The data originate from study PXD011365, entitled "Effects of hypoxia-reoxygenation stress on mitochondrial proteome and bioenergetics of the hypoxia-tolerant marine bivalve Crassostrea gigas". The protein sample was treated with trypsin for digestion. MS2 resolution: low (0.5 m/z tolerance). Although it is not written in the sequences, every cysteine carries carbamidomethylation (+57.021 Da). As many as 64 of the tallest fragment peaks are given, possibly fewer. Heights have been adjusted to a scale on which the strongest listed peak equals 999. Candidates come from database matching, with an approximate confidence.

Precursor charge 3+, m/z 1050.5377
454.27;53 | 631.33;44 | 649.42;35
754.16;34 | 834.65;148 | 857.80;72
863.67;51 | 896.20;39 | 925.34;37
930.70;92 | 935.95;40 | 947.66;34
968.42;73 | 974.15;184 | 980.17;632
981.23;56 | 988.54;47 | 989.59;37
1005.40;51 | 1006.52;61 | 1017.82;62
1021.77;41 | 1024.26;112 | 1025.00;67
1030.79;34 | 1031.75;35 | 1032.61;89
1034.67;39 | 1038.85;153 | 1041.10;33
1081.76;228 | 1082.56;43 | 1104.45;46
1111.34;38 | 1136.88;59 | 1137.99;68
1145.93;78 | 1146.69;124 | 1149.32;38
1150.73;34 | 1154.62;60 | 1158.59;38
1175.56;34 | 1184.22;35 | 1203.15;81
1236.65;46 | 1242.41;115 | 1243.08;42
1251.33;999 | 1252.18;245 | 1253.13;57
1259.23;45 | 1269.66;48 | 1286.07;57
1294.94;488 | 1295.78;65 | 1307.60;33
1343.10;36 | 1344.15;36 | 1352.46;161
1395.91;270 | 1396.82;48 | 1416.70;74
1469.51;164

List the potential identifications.
VLFSDSPLENSTPFLLVDAVLHSVDSGYK (0.99)

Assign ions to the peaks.
y4: 454.27
y9: 1005.40
y10: 1104.45
y11: 1175.56
y20++: 1081.76
y23++: 1251.33
y23+++: 834.65
y24++: 1294.94
y25++: 1352.46
y26++: 1395.91
y27++: 1469.51
y27+++: 980.17
b6: 649.42
y11-NH3: 1158.59
b6-H2O: 631.33
y17++ or b17++: 930.70
y27-H2O+++ or y27-NH3+++: 974.15

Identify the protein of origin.
NudC domain-containing protein 1 (A0A8W8JY59), residues 149 to 177; number of other genes with the same peptide: 1.